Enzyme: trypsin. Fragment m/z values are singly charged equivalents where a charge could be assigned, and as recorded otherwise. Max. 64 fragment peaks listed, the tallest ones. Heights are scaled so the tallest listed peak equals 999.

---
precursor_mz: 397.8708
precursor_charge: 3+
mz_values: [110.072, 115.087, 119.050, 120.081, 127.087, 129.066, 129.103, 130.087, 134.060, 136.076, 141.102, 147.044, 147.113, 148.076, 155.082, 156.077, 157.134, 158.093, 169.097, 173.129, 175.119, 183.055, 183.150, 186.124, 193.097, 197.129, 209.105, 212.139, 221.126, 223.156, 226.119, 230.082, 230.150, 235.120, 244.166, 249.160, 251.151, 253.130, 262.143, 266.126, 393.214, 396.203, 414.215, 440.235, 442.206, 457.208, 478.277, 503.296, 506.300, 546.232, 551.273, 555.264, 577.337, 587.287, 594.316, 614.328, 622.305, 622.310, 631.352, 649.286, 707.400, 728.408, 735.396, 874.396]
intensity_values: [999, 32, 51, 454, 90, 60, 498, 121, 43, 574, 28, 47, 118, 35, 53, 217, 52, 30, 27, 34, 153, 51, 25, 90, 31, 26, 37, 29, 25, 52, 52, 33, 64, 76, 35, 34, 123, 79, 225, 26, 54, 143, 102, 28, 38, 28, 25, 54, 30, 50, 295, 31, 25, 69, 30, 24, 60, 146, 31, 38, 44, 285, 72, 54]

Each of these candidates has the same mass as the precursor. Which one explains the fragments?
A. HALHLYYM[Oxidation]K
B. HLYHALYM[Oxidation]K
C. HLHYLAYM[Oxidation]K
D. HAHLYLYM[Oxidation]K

Option: B; peptide: HLYHALYM[Oxidation]K.

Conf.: almost certain
Identified fragments: 110.072 is H immonium, 129.103 is y1-H2O, 130.087 is y1-NH3, 136.076 is Y immonium, 147.113 is y1, 209.105 is internal HA, 223.156 is a2, 230.150 is y2-CH4SO, 251.151 is b2, 393.214 is y3-CH4SO, 396.203 is b3-H2O, 414.215 is b3, 457.208 is y3, 506.300 is y4-CH4SO, 551.273 is b4, 577.337 is y5-CH4SO, 594.316 is a5, 622.310 is b5, 707.400 is a6, 735.396 is b6